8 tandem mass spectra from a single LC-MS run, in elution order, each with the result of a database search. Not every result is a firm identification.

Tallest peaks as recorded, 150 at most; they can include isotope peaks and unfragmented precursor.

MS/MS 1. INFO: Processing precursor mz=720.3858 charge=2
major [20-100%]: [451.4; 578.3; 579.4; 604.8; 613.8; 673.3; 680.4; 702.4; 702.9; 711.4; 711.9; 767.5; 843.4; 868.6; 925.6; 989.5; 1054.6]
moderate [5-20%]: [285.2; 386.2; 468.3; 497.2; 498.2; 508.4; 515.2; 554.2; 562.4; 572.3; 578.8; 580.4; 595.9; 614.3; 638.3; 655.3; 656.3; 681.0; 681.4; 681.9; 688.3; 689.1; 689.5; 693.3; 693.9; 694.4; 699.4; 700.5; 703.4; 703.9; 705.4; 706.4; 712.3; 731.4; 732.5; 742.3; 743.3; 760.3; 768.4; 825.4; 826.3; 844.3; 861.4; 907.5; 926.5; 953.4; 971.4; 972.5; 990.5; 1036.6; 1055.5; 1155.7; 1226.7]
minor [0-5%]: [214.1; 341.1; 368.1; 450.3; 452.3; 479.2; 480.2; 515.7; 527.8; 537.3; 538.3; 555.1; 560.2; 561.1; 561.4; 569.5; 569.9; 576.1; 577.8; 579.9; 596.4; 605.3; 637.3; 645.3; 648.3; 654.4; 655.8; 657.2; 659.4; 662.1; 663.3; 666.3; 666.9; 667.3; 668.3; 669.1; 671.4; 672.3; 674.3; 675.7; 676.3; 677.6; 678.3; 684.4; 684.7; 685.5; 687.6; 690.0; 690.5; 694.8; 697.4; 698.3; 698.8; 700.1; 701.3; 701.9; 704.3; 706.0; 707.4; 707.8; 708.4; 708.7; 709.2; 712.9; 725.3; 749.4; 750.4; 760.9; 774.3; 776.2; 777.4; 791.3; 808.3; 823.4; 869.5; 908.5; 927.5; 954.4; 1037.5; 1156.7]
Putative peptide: NVATEGTSTQK(+304.21) - 0.99
Mass error: -1.2 ppm | From protein: ATP-dependent RNA helicase DDX24 (DDX24, Q9GZR7) | Residues whose order the peaks leave open: N1-V2
Peaks accounted for:
| m/z | ion |
|---|---|
| 214.1 | b2 |
| 285.2 | b3 |
| 386.2 | b4 |
| 451.4 | y1 |
| 452.3 | y1 M+1 |
| 497.2 | b5-H2O |
| 515.2 | b5 |
| 554.2 | b6-H2O |
| 555.1 | b6-H2O M+1 |
| 562.4 | y2-NH3 |
| 572.3 | b6 |
| 578.3 | y8^2 |
| 579.4 | y2 |
| 613.8 | y9^2 |
| 655.3 | b7-H2O |
| 673.3 | b7 |
| 674.3 | b7 M+1 |
| 680.4 | y3 |
| 711.4 | precursor-H2O^2 |
| 742.3 | b8-H2O |
| 743.3 | b8-H2O M+1 |
| 760.3 | b8 |
| 767.5 | y4 |
| 768.4 | y4 M+1 |
| 843.4 | b9-H2O |
| 844.3 | b9-H2O M+1 |
| 861.4 | b9 |
| 868.6 | y5 |
| 869.5 | y5 M+1 |
| 925.6 | y6 |
| 926.5 | y6 M+1 |
| 971.4 | b10-H2O |
| 989.5 | b10 |
| 990.5 | b10 M+1 |
| 1036.6 | y7-H2O |
| 1054.6 | y7 |
| 1055.5 | y7 M+1 |
| 1155.7 | y8 |
| 1156.7 | y8 M+1 |
| 1226.7 | y9 |

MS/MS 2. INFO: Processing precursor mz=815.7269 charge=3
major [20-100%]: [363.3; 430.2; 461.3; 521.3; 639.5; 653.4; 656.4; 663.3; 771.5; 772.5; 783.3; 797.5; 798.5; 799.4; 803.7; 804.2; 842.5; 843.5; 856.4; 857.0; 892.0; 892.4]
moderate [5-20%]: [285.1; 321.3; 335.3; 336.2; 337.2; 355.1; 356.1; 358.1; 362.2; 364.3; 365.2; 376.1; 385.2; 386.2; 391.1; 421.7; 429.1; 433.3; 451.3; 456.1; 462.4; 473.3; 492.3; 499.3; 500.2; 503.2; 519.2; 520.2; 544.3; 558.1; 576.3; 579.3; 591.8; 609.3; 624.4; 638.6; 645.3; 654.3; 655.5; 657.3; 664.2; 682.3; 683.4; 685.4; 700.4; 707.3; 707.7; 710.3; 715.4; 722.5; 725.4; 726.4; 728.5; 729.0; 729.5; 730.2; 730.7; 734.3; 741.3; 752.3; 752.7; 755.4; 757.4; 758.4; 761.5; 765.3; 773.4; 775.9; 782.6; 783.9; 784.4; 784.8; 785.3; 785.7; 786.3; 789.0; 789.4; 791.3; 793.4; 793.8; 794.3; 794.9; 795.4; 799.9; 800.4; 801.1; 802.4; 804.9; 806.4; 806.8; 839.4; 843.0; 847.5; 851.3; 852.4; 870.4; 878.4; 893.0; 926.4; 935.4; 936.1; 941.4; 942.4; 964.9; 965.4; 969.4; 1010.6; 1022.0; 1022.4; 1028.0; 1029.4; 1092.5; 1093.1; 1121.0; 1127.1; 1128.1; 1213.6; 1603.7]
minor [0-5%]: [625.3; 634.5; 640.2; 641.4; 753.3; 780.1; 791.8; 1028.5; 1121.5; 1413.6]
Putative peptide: (+304.21)-GVPNGIPAEDSEQLASGQEAGD - 0.90
Mass error: -1.6 ppm | From protein: Integrin alpha-L (ITGAL, P20701) | Residues whose order the peaks leave open: P3-G5, P7-A8, E9-Q13, A20-D22
Peaks accounted for:
| m/z | ion |
|---|---|
| 362.2 | b1 |
| 391.1 | y4 |
| 433.3 | a2 |
| 461.3 | b2 |
| 462.4 | b2 M+1 |
| 519.2 | y5 |
| 576.3 | y6 |
| 663.3 | y7 |
| 664.2 | y7 M+1 |
| 729.5 | b5 |
| 734.3 | y8 |
| 842.5 | b6 |
| 847.5 | y9 |
| 856.4 | b14^2 |
| 892.0 | b15^2 |
| 935.4 | b16^2 or y19-H2O^2 |
| 1010.6 | b8 |
| 1028.0 | b18^2 |
| 1092.5 | b19^2 |
| 1603.7 | y16 |

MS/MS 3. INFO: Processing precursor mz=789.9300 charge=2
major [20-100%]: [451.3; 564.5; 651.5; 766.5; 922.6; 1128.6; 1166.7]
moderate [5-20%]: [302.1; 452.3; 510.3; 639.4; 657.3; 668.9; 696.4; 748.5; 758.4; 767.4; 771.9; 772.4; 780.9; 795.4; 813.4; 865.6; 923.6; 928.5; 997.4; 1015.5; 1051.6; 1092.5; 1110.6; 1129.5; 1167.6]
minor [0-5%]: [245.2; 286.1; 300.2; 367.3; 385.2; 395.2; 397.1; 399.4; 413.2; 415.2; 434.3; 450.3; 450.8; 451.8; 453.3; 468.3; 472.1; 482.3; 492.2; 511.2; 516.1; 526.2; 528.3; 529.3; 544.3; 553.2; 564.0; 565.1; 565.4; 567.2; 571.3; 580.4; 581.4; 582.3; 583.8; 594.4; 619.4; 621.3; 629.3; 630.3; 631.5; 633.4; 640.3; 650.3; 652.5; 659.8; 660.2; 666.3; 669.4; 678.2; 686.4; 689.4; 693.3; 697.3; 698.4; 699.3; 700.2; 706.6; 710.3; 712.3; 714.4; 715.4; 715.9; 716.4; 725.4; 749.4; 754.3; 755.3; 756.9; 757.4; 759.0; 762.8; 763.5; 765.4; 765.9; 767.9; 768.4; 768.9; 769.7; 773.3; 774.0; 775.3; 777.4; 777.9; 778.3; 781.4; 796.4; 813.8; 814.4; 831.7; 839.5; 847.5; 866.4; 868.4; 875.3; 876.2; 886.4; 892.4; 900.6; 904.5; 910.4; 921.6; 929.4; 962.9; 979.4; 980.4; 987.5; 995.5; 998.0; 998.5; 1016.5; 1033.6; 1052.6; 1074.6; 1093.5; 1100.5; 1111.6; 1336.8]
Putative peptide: ELGLDEGVDSLK(+304.21) - 0.99
Mass error: -1.2 ppm | From protein: DnaJ homolog subfamily C member 9 (DNAJC9, Q8WXX5) | Residues whose order the peaks leave open: E1-L2, G3-L4
Peaks accounted for:
| m/z | ion |
|---|---|
| 395.2 | b4-H2O |
| 451.3 | y1 |
| 510.3 | b5-H2O |
| 511.2 | b5-H2O M+1 |
| 528.3 | b5 |
| 529.3 | b5 M+1 |
| 564.5 | y2 |
| 583.8 | y8^2 |
| 639.4 | b6-H2O |
| 640.3 | b6-H2O M+1 |
| 651.5 | y3 |
| 652.5 | y3 M+1 |
| 657.3 | b6 |
| 668.9 | y10^2 |
| 686.4 | a7 |
| 696.4 | b7-H2O |
| 697.3 | b7-H2O M+1 |
| 714.4 | b7 |
| 748.5 | y4-H2O |
| 766.5 | y4 |
| 767.4 | y4 M+1 |
| 780.9 | precursor-H2O^2 |
| 795.4 | b8-H2O |
| 796.4 | b8-H2O M+1 |
| 813.4 | b8 |
| 865.6 | y5 |
| 866.4 | y5 M+1 |
| 904.5 | y6-H2O |
| 910.4 | b9-H2O |
| 922.6 | y6 |
| 923.6 | y6 M+1 |
| 928.5 | b9 |
| 929.4 | b9 M+1 |
| 997.4 | b10-H2O |
| 1015.5 | b10 |
| 1016.5 | b10 M+1 |
| 1033.6 | y7-H2O |
| 1051.6 | y7 |
| 1052.6 | y7 M+1 |
| 1110.6 | b11-H2O |
| 1111.6 | b11-H2O M+1 |
| 1128.6 | b11 |
| 1129.5 | b11 M+1 |
| 1166.7 | y8 |
| 1167.6 | y8 M+1 |

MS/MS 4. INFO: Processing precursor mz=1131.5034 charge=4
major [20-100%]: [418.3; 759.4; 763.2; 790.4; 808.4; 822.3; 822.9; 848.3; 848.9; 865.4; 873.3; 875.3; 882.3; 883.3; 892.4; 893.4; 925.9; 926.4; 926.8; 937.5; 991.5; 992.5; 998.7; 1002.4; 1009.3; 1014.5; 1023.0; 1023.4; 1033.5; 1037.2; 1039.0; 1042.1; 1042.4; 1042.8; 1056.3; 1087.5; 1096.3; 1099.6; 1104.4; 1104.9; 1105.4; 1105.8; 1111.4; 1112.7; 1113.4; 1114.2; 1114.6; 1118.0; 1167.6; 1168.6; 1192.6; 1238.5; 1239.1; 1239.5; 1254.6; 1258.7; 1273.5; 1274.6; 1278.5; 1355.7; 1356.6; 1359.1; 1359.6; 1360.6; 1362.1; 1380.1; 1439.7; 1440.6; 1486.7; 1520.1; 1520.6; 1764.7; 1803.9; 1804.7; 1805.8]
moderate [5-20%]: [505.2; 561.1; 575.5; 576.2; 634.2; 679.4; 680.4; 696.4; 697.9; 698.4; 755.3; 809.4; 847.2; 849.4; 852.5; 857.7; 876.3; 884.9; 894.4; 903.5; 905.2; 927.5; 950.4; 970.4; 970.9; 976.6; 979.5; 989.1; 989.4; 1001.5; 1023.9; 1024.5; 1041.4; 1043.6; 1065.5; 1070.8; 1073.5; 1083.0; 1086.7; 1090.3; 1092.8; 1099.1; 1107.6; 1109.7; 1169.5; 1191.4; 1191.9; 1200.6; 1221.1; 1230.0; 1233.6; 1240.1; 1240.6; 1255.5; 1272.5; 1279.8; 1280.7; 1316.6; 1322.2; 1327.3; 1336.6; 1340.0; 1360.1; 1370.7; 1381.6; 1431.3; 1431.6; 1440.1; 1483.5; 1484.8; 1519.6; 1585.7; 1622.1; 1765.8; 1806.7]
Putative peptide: (+304.21)-LSSSEETESTQC(+57.02)C(+57.02)PGSPVAQTESPC(+57.02)DLSSIVEEENTDR isolated at M+3 - 0.98
From protein: A-kinase anchor protein 13 (AKAP13, Q12802) | Residues whose order the peaks leave open: T7-E8, Q11-C13, P14-S16, P17-A19, Q20-L27, S28-I30, E32-R38
Peaks accounted for:
| m/z | ion |
|---|---|
| 418.3 | b1 |
| 679.4 | b4 |
| 808.4 | b5 |
| 892.4 | y7 |
| 893.4 | y7 M+1 |
| 937.5 | b6 |
| 991.5 | y8 |
| 992.5 | y8 M+1 |
| 1087.5 | y9-NH3 |
| 1104.9 | y19^2 |
| 1167.6 | b8 |
| 1239.1 | y22^2 |
| 1254.6 | b9 |
| 1255.5 | b9 M+1 |
| 1278.5 | y11 |
| 1355.7 | b10 |
| 1356.6 | b10 M+1 |
| 1359.6 | y25^2 |
| 1803.9 | b13 |

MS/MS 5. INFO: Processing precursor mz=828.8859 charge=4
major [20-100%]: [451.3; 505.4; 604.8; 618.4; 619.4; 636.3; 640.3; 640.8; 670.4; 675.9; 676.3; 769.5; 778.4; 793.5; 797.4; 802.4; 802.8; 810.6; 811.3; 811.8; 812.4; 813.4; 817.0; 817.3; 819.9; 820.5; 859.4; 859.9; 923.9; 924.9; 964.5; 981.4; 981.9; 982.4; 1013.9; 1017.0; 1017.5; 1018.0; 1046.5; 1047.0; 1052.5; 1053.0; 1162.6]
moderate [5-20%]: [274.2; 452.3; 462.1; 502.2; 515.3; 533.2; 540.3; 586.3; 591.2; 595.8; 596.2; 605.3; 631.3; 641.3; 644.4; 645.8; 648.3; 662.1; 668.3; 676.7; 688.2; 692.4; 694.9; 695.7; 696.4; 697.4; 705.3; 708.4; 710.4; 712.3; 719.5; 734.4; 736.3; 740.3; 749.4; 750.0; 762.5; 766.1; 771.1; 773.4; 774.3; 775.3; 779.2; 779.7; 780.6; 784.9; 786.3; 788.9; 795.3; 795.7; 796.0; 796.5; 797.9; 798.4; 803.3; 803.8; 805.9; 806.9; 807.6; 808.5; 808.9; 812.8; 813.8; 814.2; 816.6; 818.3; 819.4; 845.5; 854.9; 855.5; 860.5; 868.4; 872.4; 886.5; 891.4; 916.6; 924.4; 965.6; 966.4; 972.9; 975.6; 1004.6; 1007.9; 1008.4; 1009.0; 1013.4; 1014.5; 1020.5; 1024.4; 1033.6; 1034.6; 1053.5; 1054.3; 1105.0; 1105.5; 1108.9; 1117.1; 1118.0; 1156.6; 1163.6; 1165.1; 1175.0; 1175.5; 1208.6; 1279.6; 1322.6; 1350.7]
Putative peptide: (+304.21)-SLLC(+57.02)GEDEAADENPESQEM(+15.99)LEEQLVR isolated at M+1 - 0.99
From protein: Exportin-5 (XPO5, Q9HAV4) | Residues whose order the peaks leave open: S1-L2, G5-E6, P14-Q17, Q23-L24, V25-R26
Peaks accounted for:
| m/z | ion |
|---|---|
| 274.2 | y2 |
| 505.4 | b2 |
| 515.3 | y4 |
| 618.4 | b3 |
| 619.4 | b3 M+1 |
| 644.4 | y5 |
| 773.4 | y6 |
| 774.3 | y6 M+1 |
| 778.4 | b4 |
| 802.4 | y13^2 |
| 854.9 | b13^2 |
| 859.4 | y14^2 |
| 886.5 | y7 |
| 923.9 | y15^2 |
| 964.5 | b6 |
| 965.6 | b6 M+1 |
| 981.9 | y16^2 |
| 1017.0 | y17^2 |
| 1033.6 | y8 |
| 1034.6 | y8 M+1 |
| 1052.5 | y18^2 |
| 1117.1 | y19^2 |
| 1162.6 | y9 |
| 1163.6 | y9 M+1 |
| 1208.6 | b8 |
| 1279.6 | b9 |
| 1350.7 | b10 |

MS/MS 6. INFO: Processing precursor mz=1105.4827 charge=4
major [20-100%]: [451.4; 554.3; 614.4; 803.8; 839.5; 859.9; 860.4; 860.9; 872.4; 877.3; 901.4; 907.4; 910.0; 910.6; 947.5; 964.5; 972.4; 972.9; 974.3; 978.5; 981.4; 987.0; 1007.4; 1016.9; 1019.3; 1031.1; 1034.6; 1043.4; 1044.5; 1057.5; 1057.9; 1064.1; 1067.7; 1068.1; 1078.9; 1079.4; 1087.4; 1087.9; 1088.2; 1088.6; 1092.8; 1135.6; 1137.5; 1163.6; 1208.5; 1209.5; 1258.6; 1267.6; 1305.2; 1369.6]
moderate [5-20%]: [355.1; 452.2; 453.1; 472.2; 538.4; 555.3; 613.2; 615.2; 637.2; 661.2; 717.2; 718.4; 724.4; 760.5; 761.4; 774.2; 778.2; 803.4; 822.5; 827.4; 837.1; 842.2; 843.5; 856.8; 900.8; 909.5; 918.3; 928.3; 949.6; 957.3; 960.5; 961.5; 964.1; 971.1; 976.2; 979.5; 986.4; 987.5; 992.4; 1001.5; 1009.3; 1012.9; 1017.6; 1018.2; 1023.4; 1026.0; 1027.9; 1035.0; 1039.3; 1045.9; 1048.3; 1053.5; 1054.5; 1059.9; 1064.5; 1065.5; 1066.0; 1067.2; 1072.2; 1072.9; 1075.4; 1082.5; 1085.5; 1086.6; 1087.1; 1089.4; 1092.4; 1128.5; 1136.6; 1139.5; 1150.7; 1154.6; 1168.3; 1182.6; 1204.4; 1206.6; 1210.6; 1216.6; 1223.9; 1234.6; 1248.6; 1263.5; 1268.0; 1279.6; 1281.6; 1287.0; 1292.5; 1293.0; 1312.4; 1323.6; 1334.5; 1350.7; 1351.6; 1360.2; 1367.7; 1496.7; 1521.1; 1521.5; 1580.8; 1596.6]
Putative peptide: (+304.21)-C(+57.02)DPTEVELDNQIVTATQSNIC(+57.02)DEDSATETC(+57.02)YTYDR isolated at M+1 - 0.30; (+304.21)-C(+57.02)DPTEVELDNQIVTATQSN(+0.98)IC(+57.02)DEDSATETC(+57.02)YTYDR - 0.25; (+304.21)-C(+57.02)DPTEVELDN(+0.98)QIVTATQSNIC(+57.02)DEDSATETC(+57.02)YTYDR - 0.20; (+304.21)-C(+57.02)DPTEVELDNQ(+0.98)IVTATQSNIC(+57.02)DEDSATETC(+57.02)YTYDR - 0.05
A deamidated peptide is hard to tell from a heavier isotope of the unmodified one.
From protein: Immunoglobulin J chain (JCHAIN, P01591)
Peaks accounted for (best match):
| m/z | ion |
|---|---|
| 453.1 | y3 |
| 554.3 | y4 |
| 717.2 | y5 |
| 778.2 | b4 |
| 877.3 | y6 |
| 907.4 | b5 |
| 978.5 | y7 |
| 979.5 | y7 M+1 |
| 1135.6 | b7 |
| 1136.6 | b7 M+1 |
| 1208.5 | y9 |
| 1209.5 | y9 M+1 |
| 1248.6 | b8 |
| 1279.6 | y10 |
| 1350.7 | y23^2 |

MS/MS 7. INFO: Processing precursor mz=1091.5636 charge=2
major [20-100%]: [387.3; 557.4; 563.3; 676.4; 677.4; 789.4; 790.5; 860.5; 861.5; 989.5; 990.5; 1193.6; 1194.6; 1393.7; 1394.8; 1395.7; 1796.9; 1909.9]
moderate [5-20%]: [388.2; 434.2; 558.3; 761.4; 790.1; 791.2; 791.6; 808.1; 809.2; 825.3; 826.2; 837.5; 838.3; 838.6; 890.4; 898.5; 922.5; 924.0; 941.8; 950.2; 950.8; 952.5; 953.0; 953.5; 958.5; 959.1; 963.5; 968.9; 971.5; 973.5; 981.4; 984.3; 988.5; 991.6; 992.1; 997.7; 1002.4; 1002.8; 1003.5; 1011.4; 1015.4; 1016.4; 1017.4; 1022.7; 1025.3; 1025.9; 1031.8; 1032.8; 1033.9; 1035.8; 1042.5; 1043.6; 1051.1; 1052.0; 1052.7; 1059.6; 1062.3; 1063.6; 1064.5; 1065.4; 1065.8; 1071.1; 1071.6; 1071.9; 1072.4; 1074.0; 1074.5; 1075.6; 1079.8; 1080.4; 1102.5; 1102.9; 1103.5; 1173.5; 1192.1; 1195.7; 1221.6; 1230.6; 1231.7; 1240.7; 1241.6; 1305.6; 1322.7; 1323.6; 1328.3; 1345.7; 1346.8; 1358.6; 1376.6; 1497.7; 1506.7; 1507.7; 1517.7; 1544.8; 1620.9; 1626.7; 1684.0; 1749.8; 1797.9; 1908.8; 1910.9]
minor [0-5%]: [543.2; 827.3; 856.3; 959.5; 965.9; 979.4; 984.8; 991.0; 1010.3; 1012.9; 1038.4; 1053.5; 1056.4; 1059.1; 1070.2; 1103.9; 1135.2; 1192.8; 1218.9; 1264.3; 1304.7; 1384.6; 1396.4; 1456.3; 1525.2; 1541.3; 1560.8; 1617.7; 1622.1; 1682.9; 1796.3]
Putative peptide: (+304.21)-EELIAELQDC(+47.98)EGLIVR - 0.85
Mass error: -1.5 ppm | From protein: D-3-phosphoglycerate dehydrogenase (PHGDH, O43175) | Residues whose order the peaks leave open: C10-E11, V15-R16
Peaks accounted for:
| m/z | ion |
|---|---|
| 387.3 | y3 |
| 388.2 | y3 M+1 |
| 434.2 | b1 |
| 557.4 | y5 |
| 558.3 | y5 M+1 |
| 563.3 | b2 |
| 676.4 | b3 |
| 761.4 | a4 |
| 789.4 | b4 |
| 837.5 | y7 |
| 860.5 | b5 |
| 861.5 | b5 M+1 |
| 952.5 | y8 |
| 971.5 | b6-H2O |
| 989.5 | b6 |
| 990.5 | b6 M+1 |
| 1080.4 | y9 |
| 1193.6 | y10 |
| 1230.6 | b8 |
| 1231.7 | b8 M+1 |
| 1305.6 | y11-NH3 |
| 1322.7 | y11 |
| 1323.6 | y11 M+1 |
| 1345.7 | b9 |
| 1393.7 | y12 |
| 1506.7 | y13 |
| 1682.9 | b12 |
| 1684.0 | b12 M+1 |
| 1908.8 | b14 |

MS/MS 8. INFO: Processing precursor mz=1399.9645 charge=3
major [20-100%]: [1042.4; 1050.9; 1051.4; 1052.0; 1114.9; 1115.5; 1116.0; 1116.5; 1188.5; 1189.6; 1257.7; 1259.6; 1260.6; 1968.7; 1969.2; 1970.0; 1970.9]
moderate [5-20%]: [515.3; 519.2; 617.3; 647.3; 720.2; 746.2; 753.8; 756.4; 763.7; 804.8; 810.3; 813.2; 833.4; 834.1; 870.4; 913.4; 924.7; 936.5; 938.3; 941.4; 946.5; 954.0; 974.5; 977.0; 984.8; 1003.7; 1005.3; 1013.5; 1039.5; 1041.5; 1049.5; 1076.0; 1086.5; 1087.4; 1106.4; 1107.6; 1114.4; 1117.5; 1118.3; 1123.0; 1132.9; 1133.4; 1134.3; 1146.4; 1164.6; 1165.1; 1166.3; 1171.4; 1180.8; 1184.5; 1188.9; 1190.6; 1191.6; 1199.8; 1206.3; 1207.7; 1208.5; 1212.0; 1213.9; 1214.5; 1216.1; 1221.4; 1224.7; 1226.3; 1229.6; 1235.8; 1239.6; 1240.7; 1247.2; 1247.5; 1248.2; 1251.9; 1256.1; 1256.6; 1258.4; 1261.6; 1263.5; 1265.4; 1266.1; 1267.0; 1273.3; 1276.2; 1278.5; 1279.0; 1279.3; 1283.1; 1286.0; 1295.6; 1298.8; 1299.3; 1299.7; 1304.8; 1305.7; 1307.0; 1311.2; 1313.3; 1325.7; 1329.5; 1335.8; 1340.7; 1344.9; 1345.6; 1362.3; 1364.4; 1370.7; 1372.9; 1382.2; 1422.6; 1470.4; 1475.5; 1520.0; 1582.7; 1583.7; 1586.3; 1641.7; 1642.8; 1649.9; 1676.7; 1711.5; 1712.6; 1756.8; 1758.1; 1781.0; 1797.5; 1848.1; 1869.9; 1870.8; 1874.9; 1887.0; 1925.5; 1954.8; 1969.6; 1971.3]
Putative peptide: (+304.21)-SYLSGEEVEDDLDLVGAPEYEC(+57.02)YAPDTEELEAER isolated at M+1 - 0.90
From protein: Putative ribosome-binding factor A, mitochondrial (RBFA, Q8N0V3) | Residues whose order the peaks leave open: S1-E6, E7-E9, D10-L12, P18-E19, Y20-E21, P25-E28, L30-R34
Peaks accounted for:
| m/z | ion |
|---|---|
| 617.3 | y5 |
| 746.2 | y6 |
| 941.4 | b6 |
| 1051.4 | y17^2 |
| 1086.5 | y18^2 |
| 1114.9 | y19^2 |
| 1164.6 | y20^2 |
| 1188.5 | y10 |
| 1221.4 | y21^2 |
| 1259.6 | y11 |
| 1279.0 | y22^2 |
| 1298.8 | b9 |
| 1422.6 | y12 |
| 1582.7 | y13 |
| 1583.7 | y13 M+1 |
| 1641.7 | b12 |
| 1756.8 | b13 |
| 1869.9 | b14 |
| 1874.9 | y15 |

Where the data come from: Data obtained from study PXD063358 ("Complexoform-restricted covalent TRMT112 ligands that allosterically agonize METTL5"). Origin (species): Homo sapiens. Experimental condition: strain: Ramos; material: cells; extract: streptavidin enrichment of probe-labelled proteins (protein-directed ABPP); method: TMT multiplex, MS3, Orbitrap; multiplexed conditions: DMSO or competitors FWG-1A, FWG-1B, FWG-2A, FWG-2B (50 µM, 3 h) followed by alkyne probes FWG-3A, FWG-3B, FWG-4A, FWG-4B (10 µM, 1 h); fraction: 03. For digestion, trypsin was used. The spectra were recorded with CID fragmentation. The fragment scans are low resolution (about ±0.5 m/z).